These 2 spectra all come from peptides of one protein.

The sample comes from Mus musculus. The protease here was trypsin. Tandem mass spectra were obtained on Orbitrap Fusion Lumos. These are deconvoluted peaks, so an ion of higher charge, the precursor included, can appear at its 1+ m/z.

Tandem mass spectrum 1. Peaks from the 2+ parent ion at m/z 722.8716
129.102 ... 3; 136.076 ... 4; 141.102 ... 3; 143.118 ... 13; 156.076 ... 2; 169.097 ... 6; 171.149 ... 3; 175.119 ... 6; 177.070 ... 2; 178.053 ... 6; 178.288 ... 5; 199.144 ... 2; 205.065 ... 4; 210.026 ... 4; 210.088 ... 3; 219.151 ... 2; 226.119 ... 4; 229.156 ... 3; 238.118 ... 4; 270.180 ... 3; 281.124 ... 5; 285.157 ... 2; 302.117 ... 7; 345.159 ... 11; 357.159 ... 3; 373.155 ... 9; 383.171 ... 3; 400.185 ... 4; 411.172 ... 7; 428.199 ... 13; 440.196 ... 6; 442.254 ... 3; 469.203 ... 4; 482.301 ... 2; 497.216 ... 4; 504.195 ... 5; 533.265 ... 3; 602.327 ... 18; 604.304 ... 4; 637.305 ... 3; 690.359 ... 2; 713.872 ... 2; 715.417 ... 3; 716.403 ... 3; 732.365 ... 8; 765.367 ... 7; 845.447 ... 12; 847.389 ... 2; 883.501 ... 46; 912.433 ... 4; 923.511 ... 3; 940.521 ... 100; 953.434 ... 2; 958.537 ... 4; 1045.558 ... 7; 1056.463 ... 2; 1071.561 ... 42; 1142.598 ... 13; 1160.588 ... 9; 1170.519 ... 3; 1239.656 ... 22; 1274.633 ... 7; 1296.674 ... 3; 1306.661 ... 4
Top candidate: (cam)-LNDSILQATEQR, probability 0.90
Annotation: 175.119 (y1), 533.265 (y4), 604.304 (y5), 732.365 (y6), 845.447 (y7), 958.537 (y8), 1045.558 (y9), 1160.588 (y10), 1274.633 (y11), 285.157 (b2), 400.185 (b3), 940.521 (y8-H2O), 1142.598 (y10-H2O), 469.203 (b4-H2O), 143.118 (a1), 713.872 (precursor-H2O++)

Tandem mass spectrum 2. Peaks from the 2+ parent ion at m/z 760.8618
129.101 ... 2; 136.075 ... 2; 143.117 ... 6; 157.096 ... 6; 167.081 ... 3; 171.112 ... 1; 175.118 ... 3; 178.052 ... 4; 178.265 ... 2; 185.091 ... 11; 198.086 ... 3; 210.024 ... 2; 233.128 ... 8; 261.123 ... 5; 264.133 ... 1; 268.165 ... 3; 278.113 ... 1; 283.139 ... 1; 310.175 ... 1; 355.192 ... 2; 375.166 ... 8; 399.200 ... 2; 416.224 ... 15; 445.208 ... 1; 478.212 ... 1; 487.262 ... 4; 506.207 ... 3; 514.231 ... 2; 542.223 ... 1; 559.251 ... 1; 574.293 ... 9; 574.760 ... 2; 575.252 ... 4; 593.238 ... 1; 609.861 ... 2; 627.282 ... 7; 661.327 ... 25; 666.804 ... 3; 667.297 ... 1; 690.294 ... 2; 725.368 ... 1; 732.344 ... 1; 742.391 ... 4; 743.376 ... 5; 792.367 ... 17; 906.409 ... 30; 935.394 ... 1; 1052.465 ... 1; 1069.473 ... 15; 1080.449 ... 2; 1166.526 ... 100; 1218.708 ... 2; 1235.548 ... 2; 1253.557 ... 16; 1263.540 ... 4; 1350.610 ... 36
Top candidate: GLPSPYNMSAPGSRS, probability 0.99
Annotation: 574.293 (y6), 661.327 (y7), 792.367 (y8), 906.409 (y9), 1069.473 (y10), 1166.526 (y11), 1253.557 (y12), 627.282 (y12++), 1350.610 (y13), 732.344 (y14++), 171.112 (b2), 268.165 (b3), 574.760 (y11-H2O++), 575.252 (y11-NH3++), 1235.548 (y12-H2O), 666.804 (y13-H2O++), 667.297 (y13-NH3++), 143.117 (a2), 157.096 (PS-CO internal), 167.081 (PS-H2O internal), 185.091 (PS internal), 233.128 (PY-CO internal), 261.123 (PY internal), 278.113 (YN internal), 375.166 (PYN internal), 445.208 (PSPY internal), 506.207 (PYNM internal), 559.251 (PSPYN internal), 593.238 (PYNMS internal), 690.294 (PSPYNM internal), 136.075 (Imm-Y)

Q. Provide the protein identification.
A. Desmoplakin (Dsp, E9Q557).